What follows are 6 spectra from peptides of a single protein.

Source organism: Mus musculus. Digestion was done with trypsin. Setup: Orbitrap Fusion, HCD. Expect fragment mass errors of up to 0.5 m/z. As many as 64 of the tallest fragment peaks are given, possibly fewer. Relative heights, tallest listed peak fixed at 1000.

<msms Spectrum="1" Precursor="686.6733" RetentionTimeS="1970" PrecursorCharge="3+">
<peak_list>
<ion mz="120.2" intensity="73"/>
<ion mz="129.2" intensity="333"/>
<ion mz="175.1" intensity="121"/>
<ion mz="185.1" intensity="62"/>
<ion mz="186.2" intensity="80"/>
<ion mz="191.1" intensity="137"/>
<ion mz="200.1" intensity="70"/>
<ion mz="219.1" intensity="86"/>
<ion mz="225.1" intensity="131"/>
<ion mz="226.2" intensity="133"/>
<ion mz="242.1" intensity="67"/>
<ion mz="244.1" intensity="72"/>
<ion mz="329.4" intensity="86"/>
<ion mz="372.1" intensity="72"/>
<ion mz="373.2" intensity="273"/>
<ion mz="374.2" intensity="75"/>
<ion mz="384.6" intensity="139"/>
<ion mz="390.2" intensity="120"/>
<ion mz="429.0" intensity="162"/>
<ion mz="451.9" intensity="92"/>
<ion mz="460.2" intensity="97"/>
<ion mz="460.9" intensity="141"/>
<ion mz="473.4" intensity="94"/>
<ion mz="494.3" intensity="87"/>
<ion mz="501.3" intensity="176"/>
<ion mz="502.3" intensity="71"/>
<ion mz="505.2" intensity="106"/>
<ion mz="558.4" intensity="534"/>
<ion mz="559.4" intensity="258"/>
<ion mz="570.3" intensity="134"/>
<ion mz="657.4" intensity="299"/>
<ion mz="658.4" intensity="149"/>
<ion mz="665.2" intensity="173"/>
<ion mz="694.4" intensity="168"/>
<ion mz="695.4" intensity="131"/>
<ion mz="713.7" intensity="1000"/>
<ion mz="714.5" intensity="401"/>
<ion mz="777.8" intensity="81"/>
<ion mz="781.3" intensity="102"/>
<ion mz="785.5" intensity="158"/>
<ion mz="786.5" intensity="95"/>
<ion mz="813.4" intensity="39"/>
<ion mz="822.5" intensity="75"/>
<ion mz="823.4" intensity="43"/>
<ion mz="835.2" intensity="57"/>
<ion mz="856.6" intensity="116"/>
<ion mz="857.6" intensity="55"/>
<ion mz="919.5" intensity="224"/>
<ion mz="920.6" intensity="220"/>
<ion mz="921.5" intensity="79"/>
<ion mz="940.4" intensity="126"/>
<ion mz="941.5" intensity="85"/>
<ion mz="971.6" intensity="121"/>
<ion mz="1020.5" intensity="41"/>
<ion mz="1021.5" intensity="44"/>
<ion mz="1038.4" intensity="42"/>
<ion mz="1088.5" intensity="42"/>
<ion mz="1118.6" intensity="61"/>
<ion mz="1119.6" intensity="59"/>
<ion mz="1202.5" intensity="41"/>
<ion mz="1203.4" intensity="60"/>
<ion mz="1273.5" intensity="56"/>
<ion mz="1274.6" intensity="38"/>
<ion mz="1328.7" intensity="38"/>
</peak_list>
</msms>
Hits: {"DCGNDKPPLFDAQVGKPTR": "near certain"}
What each peak is:
- immonium F, 120.2
- y1, 175.1
- a2, 191.1
- b2, 219.1
- y6++, 329.4
- b4-H2O, 372.1
- y3, 373.2
- y3 isotope, 374.2
- b4, 390.2
- y8++, 429.0
- y4, 501.3
- y4 isotope, 502.3
- b5, 505.2
- y5, 558.4
- y5 isotope, 559.4
- y6, 657.4
- y6 isotope, 658.4
- y12++, 665.2
- y13++, 713.7
- y14++, 777.8
- y7, 785.5
- y7 isotope, 786.5
- y15++, 835.2
- y8, 856.6
- y8 isotope, 857.6
- b9, 940.4
- b9 isotope, 941.5
- y9, 971.6
- y10, 1118.6
- b11, 1202.5
- b12, 1273.5
- b12 isotope, 1274.6
- y12, 1328.7

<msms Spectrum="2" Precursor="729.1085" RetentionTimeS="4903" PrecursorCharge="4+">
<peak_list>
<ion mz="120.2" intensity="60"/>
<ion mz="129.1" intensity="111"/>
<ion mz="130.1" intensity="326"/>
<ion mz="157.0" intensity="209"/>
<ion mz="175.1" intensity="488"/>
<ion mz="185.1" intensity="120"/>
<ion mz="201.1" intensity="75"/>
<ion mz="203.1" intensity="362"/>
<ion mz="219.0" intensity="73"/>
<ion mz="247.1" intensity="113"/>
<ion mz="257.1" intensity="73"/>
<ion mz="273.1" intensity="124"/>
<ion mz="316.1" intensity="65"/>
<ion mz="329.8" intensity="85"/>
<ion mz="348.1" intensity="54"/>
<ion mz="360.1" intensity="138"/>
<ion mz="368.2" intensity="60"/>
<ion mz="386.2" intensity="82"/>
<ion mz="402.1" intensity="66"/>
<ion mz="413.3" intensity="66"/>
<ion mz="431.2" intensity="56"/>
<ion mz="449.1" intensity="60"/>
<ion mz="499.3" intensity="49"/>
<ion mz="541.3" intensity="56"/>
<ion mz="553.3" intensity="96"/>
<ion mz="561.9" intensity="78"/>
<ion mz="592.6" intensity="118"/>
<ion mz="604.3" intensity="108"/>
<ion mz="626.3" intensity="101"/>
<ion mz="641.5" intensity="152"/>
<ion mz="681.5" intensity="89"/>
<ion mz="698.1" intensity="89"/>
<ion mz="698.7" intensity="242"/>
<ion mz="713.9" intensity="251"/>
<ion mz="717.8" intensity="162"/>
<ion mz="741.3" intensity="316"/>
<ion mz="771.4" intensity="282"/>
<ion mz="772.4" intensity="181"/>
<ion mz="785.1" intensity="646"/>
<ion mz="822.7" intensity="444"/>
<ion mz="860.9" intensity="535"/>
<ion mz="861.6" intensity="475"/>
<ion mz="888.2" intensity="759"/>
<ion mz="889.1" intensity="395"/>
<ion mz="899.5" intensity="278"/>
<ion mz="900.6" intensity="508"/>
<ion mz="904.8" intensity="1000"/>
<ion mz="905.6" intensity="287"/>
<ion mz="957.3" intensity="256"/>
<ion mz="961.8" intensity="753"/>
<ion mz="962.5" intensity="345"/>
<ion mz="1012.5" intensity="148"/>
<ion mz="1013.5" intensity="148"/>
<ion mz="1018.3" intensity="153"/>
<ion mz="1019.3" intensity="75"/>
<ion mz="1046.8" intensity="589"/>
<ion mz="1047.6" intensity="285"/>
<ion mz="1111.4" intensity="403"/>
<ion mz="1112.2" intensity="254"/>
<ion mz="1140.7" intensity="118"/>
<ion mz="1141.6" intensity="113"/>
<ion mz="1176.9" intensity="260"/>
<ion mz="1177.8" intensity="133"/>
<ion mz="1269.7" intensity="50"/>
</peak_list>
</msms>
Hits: {"TTMDLMEGIFPKDEYLLEEAQQRR": "near certain"}
What each peak is:
- immonium F, 120.2
- y1-H2O, 157.0
- y1 or a2, 175.1
- b2-H2O, 185.1
- b2, 203.1
- b3-H2O, 316.1
- y5++, 329.8
- b4-H2O, 431.2
- b4, 449.1
- y14+++, 592.6
- y15+++ or y5-NH3, 641.5
- y17+++, 698.1
- y11++, 717.8
- y18+++, 741.3
- y19+++, 785.1
- y20+++, 822.7
- y21+++, 860.9
- y14++, 888.2
- y7-NH3, 899.5
- y22+++, 904.8
- y15++, 961.8
- y8-NH3, 1012.5
- y16++, 1018.3
- y17++, 1046.8
- y18++, 1111.4
- y19++, 1176.9

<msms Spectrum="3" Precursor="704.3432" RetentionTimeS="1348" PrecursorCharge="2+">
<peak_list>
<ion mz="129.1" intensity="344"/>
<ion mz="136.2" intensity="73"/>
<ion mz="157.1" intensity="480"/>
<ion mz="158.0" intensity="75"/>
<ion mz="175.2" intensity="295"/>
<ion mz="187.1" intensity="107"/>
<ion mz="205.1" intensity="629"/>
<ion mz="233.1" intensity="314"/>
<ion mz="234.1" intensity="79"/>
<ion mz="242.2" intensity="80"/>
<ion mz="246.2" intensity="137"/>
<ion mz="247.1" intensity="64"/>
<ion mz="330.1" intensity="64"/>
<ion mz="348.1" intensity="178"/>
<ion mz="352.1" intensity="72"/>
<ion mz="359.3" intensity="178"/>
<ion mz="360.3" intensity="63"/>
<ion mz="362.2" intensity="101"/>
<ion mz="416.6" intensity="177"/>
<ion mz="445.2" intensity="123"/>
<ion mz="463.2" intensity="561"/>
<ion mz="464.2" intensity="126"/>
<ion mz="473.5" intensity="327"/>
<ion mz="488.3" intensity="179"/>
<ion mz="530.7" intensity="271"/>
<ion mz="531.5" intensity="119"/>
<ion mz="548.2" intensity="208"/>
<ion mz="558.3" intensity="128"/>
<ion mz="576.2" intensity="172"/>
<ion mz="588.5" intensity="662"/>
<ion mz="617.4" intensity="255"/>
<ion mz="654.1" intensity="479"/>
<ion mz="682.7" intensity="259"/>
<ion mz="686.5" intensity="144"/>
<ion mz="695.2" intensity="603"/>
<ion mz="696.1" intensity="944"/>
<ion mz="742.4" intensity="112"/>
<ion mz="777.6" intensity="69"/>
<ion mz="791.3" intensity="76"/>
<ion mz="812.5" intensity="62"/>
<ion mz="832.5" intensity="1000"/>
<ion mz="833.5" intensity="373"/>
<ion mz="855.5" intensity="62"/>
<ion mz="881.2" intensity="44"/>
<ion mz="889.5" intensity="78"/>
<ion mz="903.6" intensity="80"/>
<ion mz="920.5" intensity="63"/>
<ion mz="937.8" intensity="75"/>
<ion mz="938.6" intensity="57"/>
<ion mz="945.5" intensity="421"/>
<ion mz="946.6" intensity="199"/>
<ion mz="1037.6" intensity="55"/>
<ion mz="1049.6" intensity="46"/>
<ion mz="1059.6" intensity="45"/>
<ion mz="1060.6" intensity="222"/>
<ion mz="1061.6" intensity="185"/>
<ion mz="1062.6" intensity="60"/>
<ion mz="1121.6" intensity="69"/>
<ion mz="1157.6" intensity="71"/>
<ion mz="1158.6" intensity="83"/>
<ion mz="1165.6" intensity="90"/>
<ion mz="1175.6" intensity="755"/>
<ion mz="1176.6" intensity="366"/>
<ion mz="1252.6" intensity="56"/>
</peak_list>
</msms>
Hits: {"TMDDLKSEELAR": "near certain"}
What each peak is:
- y1-H2O, 157.1
- y1, 175.2
- a2, 205.1
- b2, 233.1
- y2, 246.2
- b3-H2O, 330.1
- b3, 348.1
- y3, 359.3
- y3 isotope, 360.3
- y7++, 416.6
- b4-H2O, 445.2
- b4, 463.2
- b4 isotope, 464.2
- y8++, 473.5
- y4, 488.3
- y9++, 530.7
- a5, 548.2
- b5-H2O, 558.3
- b5, 576.2
- y10++, 588.5
- y5, 617.4
- y11++, 654.1
- y6-H2O or b6-H2O, 686.5
- prec-H2O++, 695.2
- b7, 791.3
- y7, 832.5
- y7 isotope, 833.5
- b8-NH3, 903.6
- b8, 920.5
- y8, 945.5
- y8 isotope, 946.6
- b9, 1049.6
- y9, 1060.6
- y9 isotope, 1061.6
- y10-H2O, 1157.6
- y10-NH3, 1158.6
- y10, 1175.6
- y10 isotope, 1176.6

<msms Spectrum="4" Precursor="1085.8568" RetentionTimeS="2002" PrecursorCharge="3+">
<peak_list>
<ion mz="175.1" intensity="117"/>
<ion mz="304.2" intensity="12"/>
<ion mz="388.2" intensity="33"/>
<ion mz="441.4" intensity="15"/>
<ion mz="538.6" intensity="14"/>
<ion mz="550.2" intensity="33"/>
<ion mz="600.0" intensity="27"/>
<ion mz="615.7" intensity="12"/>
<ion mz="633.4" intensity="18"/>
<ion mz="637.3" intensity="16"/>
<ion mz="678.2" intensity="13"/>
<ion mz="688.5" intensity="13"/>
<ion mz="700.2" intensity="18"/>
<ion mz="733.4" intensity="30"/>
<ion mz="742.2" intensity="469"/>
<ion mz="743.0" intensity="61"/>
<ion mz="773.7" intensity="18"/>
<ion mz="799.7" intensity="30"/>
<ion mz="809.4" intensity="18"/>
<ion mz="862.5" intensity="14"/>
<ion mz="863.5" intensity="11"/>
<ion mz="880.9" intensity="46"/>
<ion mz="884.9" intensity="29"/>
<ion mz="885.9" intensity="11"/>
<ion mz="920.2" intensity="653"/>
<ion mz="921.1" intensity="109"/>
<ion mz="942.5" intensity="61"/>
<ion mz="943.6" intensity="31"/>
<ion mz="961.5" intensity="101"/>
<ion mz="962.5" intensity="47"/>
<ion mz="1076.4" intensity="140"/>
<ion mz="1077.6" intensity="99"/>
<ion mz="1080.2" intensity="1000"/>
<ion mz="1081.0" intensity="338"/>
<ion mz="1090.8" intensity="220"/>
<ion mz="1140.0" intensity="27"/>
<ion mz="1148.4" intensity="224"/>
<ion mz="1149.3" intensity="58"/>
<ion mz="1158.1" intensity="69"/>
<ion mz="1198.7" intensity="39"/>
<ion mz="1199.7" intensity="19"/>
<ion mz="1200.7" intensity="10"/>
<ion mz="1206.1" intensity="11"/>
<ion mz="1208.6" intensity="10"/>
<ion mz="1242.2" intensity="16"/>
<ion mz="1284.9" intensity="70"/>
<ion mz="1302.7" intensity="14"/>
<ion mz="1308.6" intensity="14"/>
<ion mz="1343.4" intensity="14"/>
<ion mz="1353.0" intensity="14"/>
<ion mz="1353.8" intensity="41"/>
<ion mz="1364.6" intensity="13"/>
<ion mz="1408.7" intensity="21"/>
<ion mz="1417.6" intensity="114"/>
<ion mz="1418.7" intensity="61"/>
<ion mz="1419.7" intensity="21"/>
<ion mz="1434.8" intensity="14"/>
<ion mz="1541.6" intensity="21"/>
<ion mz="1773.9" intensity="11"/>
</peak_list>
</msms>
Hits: {"SSGRYHSADDILDAGLDQQQRPQYIHER": "near certain"}
What each peak is:
- y1, 175.1
- y2, 304.2
- b4, 388.2
- y11++, 742.2
- y12++, 799.7
- y14++, 884.9
- y15++, 920.2
- y7, 942.5
- y7 isotope, 943.6
- b9, 961.5
- b9 isotope, 962.5
- b10, 1076.4
- y18++, 1090.8
- y19++, 1148.4
- y22++, 1284.9
- b25++, 1408.7
- b13, 1417.6
- b13 isotope, 1418.7
- b17, 1773.9

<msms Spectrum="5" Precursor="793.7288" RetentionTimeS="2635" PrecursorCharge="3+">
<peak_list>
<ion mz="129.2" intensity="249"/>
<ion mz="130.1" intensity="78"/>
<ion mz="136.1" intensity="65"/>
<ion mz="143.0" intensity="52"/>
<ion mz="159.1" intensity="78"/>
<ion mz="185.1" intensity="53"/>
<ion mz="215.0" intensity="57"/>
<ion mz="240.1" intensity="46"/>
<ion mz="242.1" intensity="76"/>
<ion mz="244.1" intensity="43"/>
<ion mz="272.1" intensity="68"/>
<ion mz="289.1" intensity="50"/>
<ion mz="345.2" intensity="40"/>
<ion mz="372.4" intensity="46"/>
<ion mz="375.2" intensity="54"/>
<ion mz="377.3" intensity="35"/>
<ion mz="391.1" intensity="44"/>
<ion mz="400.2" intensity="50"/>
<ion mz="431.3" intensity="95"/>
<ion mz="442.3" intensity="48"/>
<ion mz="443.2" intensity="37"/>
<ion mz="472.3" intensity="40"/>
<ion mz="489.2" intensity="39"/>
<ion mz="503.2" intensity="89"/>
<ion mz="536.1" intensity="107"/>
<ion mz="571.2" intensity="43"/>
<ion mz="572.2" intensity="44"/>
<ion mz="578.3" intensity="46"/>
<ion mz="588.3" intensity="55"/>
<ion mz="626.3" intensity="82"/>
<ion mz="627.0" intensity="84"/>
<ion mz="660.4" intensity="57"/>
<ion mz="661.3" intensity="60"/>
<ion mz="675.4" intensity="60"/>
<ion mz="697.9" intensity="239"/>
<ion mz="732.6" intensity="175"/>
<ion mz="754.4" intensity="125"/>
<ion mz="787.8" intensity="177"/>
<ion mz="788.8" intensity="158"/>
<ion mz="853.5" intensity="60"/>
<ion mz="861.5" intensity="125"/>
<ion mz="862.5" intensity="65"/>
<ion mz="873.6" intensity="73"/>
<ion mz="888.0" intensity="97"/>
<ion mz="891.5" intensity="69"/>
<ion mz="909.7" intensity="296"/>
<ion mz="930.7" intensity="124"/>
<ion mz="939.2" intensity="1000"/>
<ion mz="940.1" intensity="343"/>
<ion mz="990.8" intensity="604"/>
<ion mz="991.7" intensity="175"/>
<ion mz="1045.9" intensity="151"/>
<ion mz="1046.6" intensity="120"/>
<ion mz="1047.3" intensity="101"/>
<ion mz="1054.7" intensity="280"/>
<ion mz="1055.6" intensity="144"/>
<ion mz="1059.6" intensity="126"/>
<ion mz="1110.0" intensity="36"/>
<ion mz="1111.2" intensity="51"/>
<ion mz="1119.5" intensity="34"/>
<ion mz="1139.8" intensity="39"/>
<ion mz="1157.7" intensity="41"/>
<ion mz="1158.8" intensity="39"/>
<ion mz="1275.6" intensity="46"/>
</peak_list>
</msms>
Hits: {"TGLQCPSNDFKLVDGESGRISR": "near certain"}
What each peak is:
- b2, 159.1
- b3, 272.1
- y3, 375.2
- b4, 400.2
- y8++, 431.3
- b5, 503.2
- y5, 588.3
- y17+++, 626.3
- y6, 675.4
- y13++, 732.6
- prec-H2O+++, 787.8
- y8, 861.5
- y8 isotope, 862.5
- y17++, 939.2
- y18++, 990.8
- y19-H2O++ or y19-NH3++, 1045.9
- y19++, 1054.7
- b20++, 1059.6
- y20++, 1111.2
- y21++, 1139.8

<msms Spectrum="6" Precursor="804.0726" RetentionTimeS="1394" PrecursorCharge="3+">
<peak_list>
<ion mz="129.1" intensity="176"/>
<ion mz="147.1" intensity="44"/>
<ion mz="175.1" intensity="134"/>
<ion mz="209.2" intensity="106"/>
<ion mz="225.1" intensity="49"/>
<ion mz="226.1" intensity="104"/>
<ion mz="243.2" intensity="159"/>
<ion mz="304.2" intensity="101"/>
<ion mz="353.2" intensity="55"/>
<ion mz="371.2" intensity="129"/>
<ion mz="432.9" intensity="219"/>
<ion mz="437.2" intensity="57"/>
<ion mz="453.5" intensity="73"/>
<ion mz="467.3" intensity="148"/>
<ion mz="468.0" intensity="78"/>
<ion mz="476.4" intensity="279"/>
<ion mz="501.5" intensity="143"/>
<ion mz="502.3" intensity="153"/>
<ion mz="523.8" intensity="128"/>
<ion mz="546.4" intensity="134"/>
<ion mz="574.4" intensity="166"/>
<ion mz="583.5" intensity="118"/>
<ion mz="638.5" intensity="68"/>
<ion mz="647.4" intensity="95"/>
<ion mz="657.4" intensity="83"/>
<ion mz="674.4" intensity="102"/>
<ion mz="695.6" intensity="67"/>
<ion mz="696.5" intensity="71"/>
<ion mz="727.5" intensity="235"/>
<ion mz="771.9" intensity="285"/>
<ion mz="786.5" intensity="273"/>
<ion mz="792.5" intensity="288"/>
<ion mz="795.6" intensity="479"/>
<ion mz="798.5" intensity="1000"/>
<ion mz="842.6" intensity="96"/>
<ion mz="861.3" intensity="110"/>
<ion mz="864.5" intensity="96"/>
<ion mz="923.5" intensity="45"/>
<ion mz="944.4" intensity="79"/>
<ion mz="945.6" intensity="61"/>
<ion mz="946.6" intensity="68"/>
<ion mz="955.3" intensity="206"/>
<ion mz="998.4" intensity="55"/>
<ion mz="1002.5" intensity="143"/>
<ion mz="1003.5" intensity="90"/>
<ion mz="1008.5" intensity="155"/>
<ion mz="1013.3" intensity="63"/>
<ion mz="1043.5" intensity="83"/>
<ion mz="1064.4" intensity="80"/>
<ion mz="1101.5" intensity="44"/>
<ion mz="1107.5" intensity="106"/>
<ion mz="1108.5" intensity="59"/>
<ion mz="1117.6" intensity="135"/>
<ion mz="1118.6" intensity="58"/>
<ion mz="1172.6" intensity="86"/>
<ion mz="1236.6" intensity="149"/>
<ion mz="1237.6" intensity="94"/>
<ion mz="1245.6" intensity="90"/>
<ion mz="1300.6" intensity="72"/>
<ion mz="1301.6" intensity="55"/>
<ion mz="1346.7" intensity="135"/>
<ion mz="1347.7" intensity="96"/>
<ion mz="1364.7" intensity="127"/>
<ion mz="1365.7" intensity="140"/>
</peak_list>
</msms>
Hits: {"QRTPMLHSLTQDGTWRPGNSK": "near certain"}
What each peak is:
- y1-H2O, 129.1
- y1, 147.1
- b7++, 432.9
- b8++, 476.4
- y5, 502.3
- b10-H2O++, 574.4
- b10++, 583.5
- b11-H2O++, 638.5
- b11++, 647.4
- b6, 727.5
- prec-H2O+++, 798.5
- y15++, 842.6
- b7, 864.5
- a8, 923.5
- b16++, 955.3
- y9, 1002.5
- y18++, 1013.3
- y10, 1117.6
- y10 isotope, 1118.6
- y11, 1245.6
- y12, 1346.7
- y12 isotope, 1347.7

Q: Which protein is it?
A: Protein Shroom2 (Shroom2, A2ALU4).

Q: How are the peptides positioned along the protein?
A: TGLQCPSNDFKLVDGESGRISR (582-603), QRTPMLHSLTQDGTWRPGNSK (604-624), DCGNDKPPLFDAQVGKPTR (625-643), SSGRYHSADDILDAGLDQQQRPQYIHER (929-956), TMDDLKSEELAR (1178-1189), TTMDLMEGIFPKDEYLLEEAQQRR (1210-1233).

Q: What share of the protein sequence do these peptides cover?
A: 126 of 1481 residues (9%).